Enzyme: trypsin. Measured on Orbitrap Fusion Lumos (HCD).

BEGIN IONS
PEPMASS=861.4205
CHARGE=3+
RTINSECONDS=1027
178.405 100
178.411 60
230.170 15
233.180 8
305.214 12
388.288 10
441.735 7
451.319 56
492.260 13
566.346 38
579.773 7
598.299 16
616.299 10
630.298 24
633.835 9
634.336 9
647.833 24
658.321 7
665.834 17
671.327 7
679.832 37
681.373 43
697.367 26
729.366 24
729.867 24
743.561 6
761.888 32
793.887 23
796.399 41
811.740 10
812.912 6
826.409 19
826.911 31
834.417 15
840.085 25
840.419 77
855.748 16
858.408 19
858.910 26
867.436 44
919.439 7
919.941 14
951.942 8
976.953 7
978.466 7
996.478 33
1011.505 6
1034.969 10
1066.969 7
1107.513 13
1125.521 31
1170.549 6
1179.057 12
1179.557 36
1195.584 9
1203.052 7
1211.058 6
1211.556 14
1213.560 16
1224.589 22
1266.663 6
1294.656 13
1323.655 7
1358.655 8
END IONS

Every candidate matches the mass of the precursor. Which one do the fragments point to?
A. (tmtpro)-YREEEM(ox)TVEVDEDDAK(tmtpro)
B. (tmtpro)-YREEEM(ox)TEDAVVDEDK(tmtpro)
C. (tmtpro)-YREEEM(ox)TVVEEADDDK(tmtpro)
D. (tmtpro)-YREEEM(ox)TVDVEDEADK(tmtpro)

C; (tmtpro)-YREEEM(ox)TVVEEADDDK(tmtpro).

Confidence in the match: 0.99
Marked peaks:
451.319 y1+
566.346 y2+
681.373 y3+
796.399 y4+
867.436 y5+
996.478 y6+
1125.521 y7+
1224.589 y8+
1323.655 y9+
441.735 b4++
1011.505 b5+
579.773 b6++
630.298 b7++
1358.655 b8+
679.832 b8++
729.366 b9++
793.887 b10++
858.408 b11++
978.466 y6-H2O+
1107.513 y7-H2O+
1195.584 b7-CH4SO+
1294.656 b8-CH4SO+
840.085 precursor-CH4SO+++
855.748 precursor-NH3+++
305.214 intact tag
729.867 b9++ isotope
858.910 b11++ isotope